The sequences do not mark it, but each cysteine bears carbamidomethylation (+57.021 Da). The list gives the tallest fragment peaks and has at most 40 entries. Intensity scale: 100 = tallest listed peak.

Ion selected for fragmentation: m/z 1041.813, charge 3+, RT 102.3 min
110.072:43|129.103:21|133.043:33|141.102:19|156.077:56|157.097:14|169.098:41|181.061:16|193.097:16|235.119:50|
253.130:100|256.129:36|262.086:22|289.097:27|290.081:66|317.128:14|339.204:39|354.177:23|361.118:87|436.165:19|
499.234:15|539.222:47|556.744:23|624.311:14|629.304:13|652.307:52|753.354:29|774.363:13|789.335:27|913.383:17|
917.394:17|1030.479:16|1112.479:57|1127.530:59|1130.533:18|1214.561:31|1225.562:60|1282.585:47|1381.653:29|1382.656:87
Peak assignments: 156.08 (y(1) +H); 253.13 (y(2) +P); 354.18 (y(3) +T); 629.30 (y(5) +FQ); 789.34 (y(6) +C); 917.39 (y(7) +Q); 1030.48 (y(8) +L); 1127.53 (y(9) +P); 1214.56 (y(10) +S); 1382.66 (y(12) +PA); 539.22 (b(5)); 652.31 (b(6) +I); 753.35 (b(7) +T); 913.38 (b(8) +C); 1112.48 (b(10) +QA); 556.74 (b(10)++); 1225.56 (b(11) +L); 1282.59 (b(12) +G); 1381.65 (b(13) +V); 235.12 (y(2)-H2O); 624.31 (a(6)); 129.10 (int. GV-CO); 141.10 (int. AP-CO); 157.10 (int. GV); 169.10 (int. AP); 256.13 (int. PAS); 262.09 (int. TC); 289.10 (int. CQ); 290.08 (int. CE); 317.13 (int. GVC); 339.20 (int. PLQ); 361.12 (int. CEA); 436.17 (int. QCF); 499.23 (int. PLQC); 774.36 (int. PLQCFQ); 110.07 (imm. H); 133.04 (imm. C(cam))
Rank 1: SQDAHITCQALGVCEAPASPLQCFQTPH [0.99]
Modifications: only the fixed ones | Molecular formula: C131H203N39O44S3 | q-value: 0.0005 | Source protein: Pulmonary surfactant-associated protein B (Sftpb, P50405) | Residues: 349-376 | Measured neutral mass: 3122.417 Da | Peptide ends: one end was not made by the enzyme | Order taken from the database: S1-H5, Q9-A10, C14-A16, P17-A18, F24-Q25

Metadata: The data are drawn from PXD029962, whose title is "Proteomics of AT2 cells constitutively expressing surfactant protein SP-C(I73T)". Taxonomy: Mus musculus. Experimental condition: strain: C57BL/6J; material: isolated lung alveolar type 2 cells; genotype: wild type (WT/CreERT). Proteins were proteolysed with trypsin. MS instrument: Q Exactive HF | fragmentation: HCD.